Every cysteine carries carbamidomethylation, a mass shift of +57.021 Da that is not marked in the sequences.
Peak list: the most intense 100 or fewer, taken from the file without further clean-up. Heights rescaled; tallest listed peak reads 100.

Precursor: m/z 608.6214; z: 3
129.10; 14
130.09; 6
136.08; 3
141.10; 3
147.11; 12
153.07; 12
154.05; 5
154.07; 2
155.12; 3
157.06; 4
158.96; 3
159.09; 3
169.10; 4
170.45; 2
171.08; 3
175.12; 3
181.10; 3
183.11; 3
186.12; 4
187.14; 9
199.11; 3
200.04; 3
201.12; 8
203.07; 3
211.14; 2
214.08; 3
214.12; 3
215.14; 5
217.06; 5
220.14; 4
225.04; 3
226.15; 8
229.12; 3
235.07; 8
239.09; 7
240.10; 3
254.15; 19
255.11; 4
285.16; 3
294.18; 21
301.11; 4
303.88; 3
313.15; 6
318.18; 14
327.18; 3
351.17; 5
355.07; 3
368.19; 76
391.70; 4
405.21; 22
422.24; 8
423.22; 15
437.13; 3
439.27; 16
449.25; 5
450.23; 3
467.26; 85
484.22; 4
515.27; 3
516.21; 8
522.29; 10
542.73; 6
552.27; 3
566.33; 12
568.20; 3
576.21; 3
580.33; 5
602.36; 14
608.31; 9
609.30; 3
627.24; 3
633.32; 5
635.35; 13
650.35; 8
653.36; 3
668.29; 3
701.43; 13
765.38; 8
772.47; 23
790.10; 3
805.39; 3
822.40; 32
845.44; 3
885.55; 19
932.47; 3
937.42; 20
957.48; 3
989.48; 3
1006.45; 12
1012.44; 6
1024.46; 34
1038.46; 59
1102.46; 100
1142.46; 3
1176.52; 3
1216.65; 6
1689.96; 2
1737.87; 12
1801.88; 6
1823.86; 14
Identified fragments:
m/z 147.11: y1
m/z 294.18: y2
m/z 423.22: y3
m/z 522.29: y4
m/z 650.35: y5
m/z 765.38: y6
m/z 822.40: y7
m/z 937.42: y8
m/z 1024.46: y9
m/z 254.15: b2
m/z 368.19: b3
m/z 467.26: b4
m/z 566.33: b5
m/z 653.36: b6
m/z 129.10: y1-H2O
m/z 130.09: y1-NH3
m/z 405.21: y3-H2O
m/z 633.32: y5-NH3
m/z 1006.45: y9-H2O
m/z 351.17: b3-NH3
m/z 449.25: b4-H2O
m/z 450.23: b4-NH3
m/z 635.35: b6-H2O
m/z 226.15: a2
m/z 439.27: a4
m/z 1823.86: p
m/z 186.12: internal NV-CO
m/z 201.12: internal VE-CO
m/z 203.07: internal SD
m/z 214.12: internal NV
m/z 217.06: internal SM(+15.99)-H2O
m/z 229.12: internal VE
m/z 235.07: internal SM(+15.99)
m/z 301.11: internal GDQ
m/z 437.13: internal SM(+15.99)SD
Proposed sequence: (+26.02)-INNVVSM(+15.99)SDGDQVEFK, probability 0.85
Monoisotopic mass: 1822.8407 Da
Precursor error: +0.9 ppm
Cleavages seen: 14 of 15
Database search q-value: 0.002
Precursor neutral mass: 1822.842 Da

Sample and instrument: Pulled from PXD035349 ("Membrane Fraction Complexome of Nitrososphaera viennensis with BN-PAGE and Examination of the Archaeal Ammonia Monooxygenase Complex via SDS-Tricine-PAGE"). Sample source (organism): Nitrososphaera viennensis EN76. Conditions of this sample: strain: EN76; material: membrane fraction; medium: freshwater medium with ammonium chloride and pyruvate; setting: continuous bioreactor culture; extract: n-dodecyl-beta-D-maltoside solubilised membrane proteins, gel bands. Protease used: trypsin. Analysis was carried out on Q Exactive HF. The peak lists were processed by MaxQuant, which moves fragments of known charge to their 1+ m/z.